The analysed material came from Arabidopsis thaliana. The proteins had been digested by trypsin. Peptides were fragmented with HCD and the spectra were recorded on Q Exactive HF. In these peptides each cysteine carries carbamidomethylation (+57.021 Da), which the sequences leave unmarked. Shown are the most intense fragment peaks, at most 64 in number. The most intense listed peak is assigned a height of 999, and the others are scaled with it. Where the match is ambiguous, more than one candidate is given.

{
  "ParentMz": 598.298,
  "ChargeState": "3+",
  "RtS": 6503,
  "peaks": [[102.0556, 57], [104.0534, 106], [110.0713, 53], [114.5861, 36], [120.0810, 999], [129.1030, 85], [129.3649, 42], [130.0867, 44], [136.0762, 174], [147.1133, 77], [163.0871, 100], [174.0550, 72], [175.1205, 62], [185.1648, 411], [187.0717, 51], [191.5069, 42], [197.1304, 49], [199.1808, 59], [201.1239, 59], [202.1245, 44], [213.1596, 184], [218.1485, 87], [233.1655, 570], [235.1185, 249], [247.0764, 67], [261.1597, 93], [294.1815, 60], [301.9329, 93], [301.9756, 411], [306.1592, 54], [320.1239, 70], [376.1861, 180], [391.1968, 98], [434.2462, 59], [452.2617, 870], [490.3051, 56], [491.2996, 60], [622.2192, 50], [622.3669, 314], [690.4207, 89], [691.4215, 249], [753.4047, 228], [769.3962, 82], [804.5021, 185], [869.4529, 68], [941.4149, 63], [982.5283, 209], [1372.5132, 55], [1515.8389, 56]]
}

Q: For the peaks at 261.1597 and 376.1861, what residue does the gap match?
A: The residue matching the gap of 115.0264 is aspartate (D), residue mass 115.0269.

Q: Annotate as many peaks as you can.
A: 147.1133: y1 | 218.1485: y2 | 452.2617: y4 | 622.3669: y6 | 753.4047: y7 | 261.1597: b2 | 376.1861: b3 | 941.4149: b8 | 129.1030: y1-H2O | 130.0867: y1-NH3 | 201.1239: y2-NH3 | 233.1655: a2 | 235.1185: int(PH) | 320.1239: int(FGD) | 104.0534: Imm-M | 110.0713: Imm-H | 120.0810: Imm-F

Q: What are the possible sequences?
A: FLDM(ox)FGDVVMGIPHAK
Probability correct: 85%
Other possibilities: FLDMFGDVVM(ox)GIPHAK (15%)
Too few site-determining ions to place the modification firmly.

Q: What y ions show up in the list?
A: y1, y2, y4, y6 and y7.

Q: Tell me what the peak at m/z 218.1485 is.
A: Peak at m/z 218.1485, assigned y2: the last 2 residues (AK), charge 1+.